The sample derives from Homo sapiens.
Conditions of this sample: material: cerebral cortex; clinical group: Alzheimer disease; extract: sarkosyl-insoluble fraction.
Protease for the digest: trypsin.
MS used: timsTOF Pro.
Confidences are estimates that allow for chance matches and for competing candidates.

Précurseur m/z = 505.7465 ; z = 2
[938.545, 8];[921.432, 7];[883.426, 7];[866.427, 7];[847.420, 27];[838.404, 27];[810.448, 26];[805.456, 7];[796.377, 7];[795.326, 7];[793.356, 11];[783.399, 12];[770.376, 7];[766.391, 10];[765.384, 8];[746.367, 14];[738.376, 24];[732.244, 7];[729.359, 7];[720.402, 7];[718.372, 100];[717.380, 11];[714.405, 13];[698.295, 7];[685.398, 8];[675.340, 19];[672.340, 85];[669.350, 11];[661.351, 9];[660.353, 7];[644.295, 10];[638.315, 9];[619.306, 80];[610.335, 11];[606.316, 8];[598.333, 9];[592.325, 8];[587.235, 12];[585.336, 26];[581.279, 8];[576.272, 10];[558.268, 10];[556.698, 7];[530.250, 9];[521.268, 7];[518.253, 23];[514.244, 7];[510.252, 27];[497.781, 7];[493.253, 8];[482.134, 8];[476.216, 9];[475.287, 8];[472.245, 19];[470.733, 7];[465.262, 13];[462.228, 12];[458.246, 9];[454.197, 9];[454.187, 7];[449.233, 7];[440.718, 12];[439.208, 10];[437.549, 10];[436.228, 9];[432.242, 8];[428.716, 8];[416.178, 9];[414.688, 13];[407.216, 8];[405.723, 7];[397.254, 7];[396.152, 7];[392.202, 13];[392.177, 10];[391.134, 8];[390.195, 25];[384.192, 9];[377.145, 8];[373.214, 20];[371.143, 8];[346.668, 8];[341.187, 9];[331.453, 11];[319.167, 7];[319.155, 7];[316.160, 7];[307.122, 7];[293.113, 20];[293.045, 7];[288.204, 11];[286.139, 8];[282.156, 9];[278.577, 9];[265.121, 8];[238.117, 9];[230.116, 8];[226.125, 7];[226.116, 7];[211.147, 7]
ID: YEVNIGSSAA (moderate); or YEGASAEVGK (very weak)
The fragments do not clearly separate these candidates.
Precursor neutral mass: 1009.478 Da
Labelled peaks, assuming the first: y3-H2O at 230.116; a2 at 265.121; b2 at 293.113; b3 at 392.177; b5 at 619.306; y8 at 718.372; y9 at 847.420; b9 at 921.432